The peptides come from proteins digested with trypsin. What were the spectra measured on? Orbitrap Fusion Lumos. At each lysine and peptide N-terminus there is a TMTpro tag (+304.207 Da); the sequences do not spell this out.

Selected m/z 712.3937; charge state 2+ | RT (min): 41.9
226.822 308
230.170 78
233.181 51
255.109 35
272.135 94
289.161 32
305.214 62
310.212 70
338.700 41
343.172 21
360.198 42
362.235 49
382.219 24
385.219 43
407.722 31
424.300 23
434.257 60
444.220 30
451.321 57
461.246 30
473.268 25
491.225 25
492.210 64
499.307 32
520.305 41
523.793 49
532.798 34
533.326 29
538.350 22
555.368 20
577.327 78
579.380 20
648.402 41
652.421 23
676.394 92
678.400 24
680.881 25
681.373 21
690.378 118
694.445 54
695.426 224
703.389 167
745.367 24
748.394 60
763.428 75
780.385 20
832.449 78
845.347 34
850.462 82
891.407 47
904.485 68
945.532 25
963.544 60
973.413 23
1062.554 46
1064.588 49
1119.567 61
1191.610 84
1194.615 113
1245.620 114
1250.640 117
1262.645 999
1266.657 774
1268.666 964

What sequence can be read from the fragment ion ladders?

The precursor's neutral mass is 1422.773 Da, given m/z 712.3937 and charge 2+.

y ions: C-terminus first, starting mass water plus a proton (19.018):
y2 289.161: +270.143 = maybe N + R; order not shown
y3 360.198: +71.037 = A
y4 461.246: +101.048 = T
y 748.394: +287.148 = maybe M + R; order not shown
y 904.485: +156.091 = maybe R, or G + V; order not shown
y 1062.554: +158.069 = maybe A + S, or G + T; order not shown
Mass difference, last y ion to MH+: 361.23 = G with the terminal +304.21

From a start of one proton (1.007), the b ions read from the N-terminal end:
b1 362.235: +361.228 = G with the terminal +304.21
b3 520.305: +158.070 = maybe A + S, or G + T; order not shown
b4 577.327: +57.022 = G
b5 676.394: +99.067 = V
b6 763.428: +87.034 = S
b7 850.462: +87.034 = S
b8 963.544: +113.082 = L/I
b9 1064.588: +101.044 = T
MH+ minus water minus the last b ion: 341.18 = a gap (residues unknown)

Combined: G[gap 158.070]GVSSLTA[gap 270.143]. These steps give only the mass of each gap. L is written for L/I.

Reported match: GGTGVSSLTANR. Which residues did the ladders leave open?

158.070: GT, 158.069 by calculation
270.143: NR, 270.144 by calculation
Calculated mass 1422.775 Da; observed 1422.773 Da.

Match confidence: 99%
Identified fragments: y2-17 272.135, y2 289.161, cleaved tag 305.214, y3-17 343.172, y3 360.198, b1 362.235, y4-17 444.220, y4 461.246, b3 520.305, b4 577.327, a5 648.402, b5 676.394, precursor-18(2+) 703.389, y7 748.394, b6 763.428, b7-18 832.449, b7 850.462, y9 904.485, b8-18 945.532, b8 963.544, y11 1062.554, b9 1064.588